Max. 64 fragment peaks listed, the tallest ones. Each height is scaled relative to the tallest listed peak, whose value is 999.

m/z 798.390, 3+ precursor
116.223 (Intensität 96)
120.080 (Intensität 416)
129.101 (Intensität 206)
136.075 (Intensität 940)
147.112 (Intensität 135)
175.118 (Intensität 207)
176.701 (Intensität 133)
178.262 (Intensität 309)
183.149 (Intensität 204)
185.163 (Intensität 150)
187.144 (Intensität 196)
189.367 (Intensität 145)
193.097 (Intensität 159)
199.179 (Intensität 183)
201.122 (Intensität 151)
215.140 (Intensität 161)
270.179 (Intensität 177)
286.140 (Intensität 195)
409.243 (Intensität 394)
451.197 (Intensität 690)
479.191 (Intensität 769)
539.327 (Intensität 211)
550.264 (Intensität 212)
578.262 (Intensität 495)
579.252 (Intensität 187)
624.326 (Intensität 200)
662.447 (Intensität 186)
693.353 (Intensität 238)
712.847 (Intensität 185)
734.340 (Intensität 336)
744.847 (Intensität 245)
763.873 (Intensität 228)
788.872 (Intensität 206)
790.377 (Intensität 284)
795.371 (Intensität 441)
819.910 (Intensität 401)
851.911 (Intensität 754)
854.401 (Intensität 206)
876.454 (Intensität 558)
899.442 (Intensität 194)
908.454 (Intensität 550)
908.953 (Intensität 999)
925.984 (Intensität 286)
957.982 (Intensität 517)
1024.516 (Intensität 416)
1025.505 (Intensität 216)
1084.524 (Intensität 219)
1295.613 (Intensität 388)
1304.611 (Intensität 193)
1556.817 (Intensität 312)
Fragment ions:
y1+	175.118
y13++	744.847
y14++	795.371
y15++	851.911
y16++	908.454
y17++	957.982
y18+++	693.353
b4+	479.191
b5+	578.262
y13-CH4SO++	712.847
y15-CH4SO++	819.910
y16-CH4SO++	876.454
y16-H2O++	899.442
y17-CH4SO++	925.984
a4+	451.197
a5+	550.264
immonium F	120.080
immonium Y	136.075
y16++ 13C	908.953
Sequence: (pyro)-QFGYVILTTSAGIM(ox)DHEEARR [0.90]
Modifications: cyclisation to pyroglutamate on the N-terminus and oxidation on M14
Cleavages seen: 7 of 20
Observed mass: 2392.148 Da

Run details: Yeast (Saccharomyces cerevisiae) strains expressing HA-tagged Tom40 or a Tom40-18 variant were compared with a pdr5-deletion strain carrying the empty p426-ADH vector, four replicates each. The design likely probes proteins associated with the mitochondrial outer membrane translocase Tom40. Recorded for this sample: organism: Saccharomyces cerevisiae. The digesting enzyme was trypsin. MS2 fragmentation method: HCD.